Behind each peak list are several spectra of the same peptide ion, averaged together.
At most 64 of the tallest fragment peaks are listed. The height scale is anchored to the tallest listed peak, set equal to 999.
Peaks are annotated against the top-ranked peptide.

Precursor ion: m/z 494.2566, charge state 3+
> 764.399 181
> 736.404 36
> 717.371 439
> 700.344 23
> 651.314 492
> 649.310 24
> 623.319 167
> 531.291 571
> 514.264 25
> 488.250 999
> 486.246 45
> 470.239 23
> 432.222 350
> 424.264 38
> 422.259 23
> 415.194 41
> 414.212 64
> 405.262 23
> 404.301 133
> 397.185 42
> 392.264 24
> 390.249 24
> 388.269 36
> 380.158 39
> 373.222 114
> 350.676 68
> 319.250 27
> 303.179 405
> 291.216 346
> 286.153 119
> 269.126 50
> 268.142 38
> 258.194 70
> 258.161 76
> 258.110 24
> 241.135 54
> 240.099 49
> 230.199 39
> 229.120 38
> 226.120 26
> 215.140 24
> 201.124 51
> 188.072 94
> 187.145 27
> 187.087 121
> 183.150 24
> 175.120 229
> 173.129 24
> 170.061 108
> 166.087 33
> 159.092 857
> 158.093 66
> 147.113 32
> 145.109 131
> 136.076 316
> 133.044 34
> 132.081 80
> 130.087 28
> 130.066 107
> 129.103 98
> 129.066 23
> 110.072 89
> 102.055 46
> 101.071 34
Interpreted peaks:
175.120 → y1
303.179 → y2
432.222 → y3
531.291 → y4
717.371 → y5
258.194 → b1
373.222 → b2
488.250 → b3
651.314 → b4
764.399 → b5
158.093 → y1-NH3
286.153 → y2-NH3
414.212 → y3-H2O
415.194 → y3-NH3
514.264 → y4-NH3
700.344 → y5-NH3
350.676 → y5-NH3++
470.239 → b3-H2O
230.199 → a1
623.319 → a4
736.404 → a5
201.124 → VE-CO internal
229.120 → VE internal
240.099 → EQ-H2O internal
258.110 → EQ internal
101.071 → imm Q
102.055 → imm E
136.076 → imm Y
159.092 → imm W
145.109 → whole tag
Proposed peptide: (itraq4)-IDDYLWVEQR (confidence 0.99)
Modifications: an iTRAQ 4-plex tag on the N-terminus; Intensity explained: 75%; Cleavages seen: 9 of 9; Order not fixed by the main ion series: none

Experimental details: The sample was obtained from Plasmodium falciparum. Fragment ions were generated by HCD.